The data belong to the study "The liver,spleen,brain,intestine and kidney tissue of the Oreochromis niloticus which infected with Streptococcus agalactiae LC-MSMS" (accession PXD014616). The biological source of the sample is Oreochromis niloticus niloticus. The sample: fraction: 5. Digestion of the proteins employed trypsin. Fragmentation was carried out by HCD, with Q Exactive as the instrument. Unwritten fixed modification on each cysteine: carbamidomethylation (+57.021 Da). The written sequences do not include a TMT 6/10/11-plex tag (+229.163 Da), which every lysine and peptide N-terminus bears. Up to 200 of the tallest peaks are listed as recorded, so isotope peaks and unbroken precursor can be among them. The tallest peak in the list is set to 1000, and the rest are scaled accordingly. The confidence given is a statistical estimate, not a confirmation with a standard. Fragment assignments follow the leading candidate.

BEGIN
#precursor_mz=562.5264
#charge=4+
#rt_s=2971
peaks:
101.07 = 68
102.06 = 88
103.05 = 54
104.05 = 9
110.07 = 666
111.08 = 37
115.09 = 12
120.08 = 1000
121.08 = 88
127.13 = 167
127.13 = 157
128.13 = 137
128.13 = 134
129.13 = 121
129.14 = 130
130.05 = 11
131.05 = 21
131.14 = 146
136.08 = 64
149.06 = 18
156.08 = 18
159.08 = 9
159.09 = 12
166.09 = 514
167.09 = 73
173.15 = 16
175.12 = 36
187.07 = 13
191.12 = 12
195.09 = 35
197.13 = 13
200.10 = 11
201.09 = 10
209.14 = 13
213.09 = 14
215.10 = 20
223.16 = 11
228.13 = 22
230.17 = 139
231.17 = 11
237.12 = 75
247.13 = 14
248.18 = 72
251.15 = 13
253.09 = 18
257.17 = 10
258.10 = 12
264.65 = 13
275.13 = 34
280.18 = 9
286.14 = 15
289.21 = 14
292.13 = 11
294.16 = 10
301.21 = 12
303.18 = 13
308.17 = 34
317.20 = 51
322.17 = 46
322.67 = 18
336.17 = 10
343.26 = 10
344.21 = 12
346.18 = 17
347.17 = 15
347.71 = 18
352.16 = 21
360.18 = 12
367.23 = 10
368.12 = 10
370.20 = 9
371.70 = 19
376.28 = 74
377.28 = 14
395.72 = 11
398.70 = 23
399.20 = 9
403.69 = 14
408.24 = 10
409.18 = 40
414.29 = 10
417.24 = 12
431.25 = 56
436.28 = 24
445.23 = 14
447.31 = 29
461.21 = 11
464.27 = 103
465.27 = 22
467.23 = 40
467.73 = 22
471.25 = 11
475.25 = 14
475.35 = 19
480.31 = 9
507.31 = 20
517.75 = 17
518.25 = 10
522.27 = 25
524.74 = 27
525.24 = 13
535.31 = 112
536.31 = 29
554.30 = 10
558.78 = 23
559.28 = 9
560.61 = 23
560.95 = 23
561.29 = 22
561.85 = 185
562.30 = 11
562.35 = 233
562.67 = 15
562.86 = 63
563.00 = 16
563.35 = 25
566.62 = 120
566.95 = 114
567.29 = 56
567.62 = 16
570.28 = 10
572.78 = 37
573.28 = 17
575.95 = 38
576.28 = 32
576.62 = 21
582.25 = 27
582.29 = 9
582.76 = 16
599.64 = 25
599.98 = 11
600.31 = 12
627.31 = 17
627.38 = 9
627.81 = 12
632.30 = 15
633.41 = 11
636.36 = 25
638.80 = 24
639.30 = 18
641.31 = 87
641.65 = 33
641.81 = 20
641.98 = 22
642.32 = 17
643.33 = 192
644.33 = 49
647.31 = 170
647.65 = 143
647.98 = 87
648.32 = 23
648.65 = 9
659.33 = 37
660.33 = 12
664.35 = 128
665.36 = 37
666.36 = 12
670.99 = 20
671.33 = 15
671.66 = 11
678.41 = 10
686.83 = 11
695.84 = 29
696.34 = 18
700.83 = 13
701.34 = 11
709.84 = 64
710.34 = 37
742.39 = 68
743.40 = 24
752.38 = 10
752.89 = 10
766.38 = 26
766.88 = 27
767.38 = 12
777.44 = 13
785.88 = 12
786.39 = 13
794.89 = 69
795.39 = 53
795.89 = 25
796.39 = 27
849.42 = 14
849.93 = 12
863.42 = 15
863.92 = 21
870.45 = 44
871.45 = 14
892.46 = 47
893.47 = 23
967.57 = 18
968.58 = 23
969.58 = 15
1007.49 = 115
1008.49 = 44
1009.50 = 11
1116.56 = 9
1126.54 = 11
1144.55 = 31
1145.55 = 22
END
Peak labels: y1 at 166.09, y2 at 237.12, b1 at 317.20, b2 at 464.27, b3 at 535.31, b4 at 664.35, b5 at 777.44, b6 at 892.46, b7 at 1007.49, b8 at 1144.55, b8++ at 572.78, b9++ at 641.31, b10++ at 709.84, b11++ at 766.38, b12++ at 794.89, b13++ at 863.42, b13+++ at 575.95, b15+++ at 647.31, b16+++ at 670.99, b8-H2O at 1126.54, b9-H2O++ at 632.30, b10-H2O++ at 700.83, b12-H2O++ at 785.88, a1 at 289.21, a2 at 436.28, a3 at 507.31, a4 at 636.36, a8 at 1116.56, int DA-CO at 159.08, int GH-CO at 167.09, int DA at 187.07, int GH at 195.09, int AE at 201.09, int VD at 215.10, int HL-CO at 223.16, int HH-CO at 247.13, int HL at 251.15, int DH at 253.09, int HH at 275.13, int VDA at 286.14, int GHV at 294.16, int HLG at 308.17, int HVD at 352.16, int DDH at 368.12, int GHVD at 409.18, int HHLG at 445.23, immonium E at 102.06, immonium H at 110.07, immonium F at 120.08, whole tag at 230.17, tag reporter at 127.13, tag reporter at 127.13, tag reporter at 128.13, tag reporter at 128.13, tag reporter at 129.13, tag reporter at 129.14, tag reporter at 131.14, immonium H isotope at 111.08, immonium F isotope at 121.08, whole tag isotope at 231.17, b2 isotope at 465.27, b3 isotope at 536.31, b8++ isotope at 573.28, b13+++ isotope at 576.28, b13+++ 2nd isotope at 576.62, b9++ isotope at 641.81, b9++ 2nd isotope at 642.32, b15+++ isotope at 647.65, b15+++ 2nd isotope at 647.98, b15+++ 3rd isotope at 648.32, b4 isotope at 665.36, b4 2nd isotope at 666.36, b16+++ isotope at 671.33, b16+++ 2nd isotope at 671.66, b10-H2O++ isotope at 701.34, b10++ isotope at 710.34, b11++ isotope at 766.88, b11++ 2nd isotope at 767.38, b12-H2O++ isotope at 786.39, b12++ isotope at 795.39, b12++ 2nd isotope at 795.89, b12++ 3rd isotope at 796.39, b13++ isotope at 863.92, b6 isotope at 893.47, b7 isotope at 1008.49, b7 2nd isotope at 1009.50, b8 isotope at 1145.55
Leading candidate: SFAELDDHHHLGHVDAAF
Confidence: near certain, 99%
Mass error: +2.5 ppm
Share of listed intensity explained: 66%
Bonds covered: 16 of 17
Source protein: Hemopexin (hpxa, A0A669C9W7)
Observed mass: 2246.076 Da
Order not fixed by the main ion series: V14-D15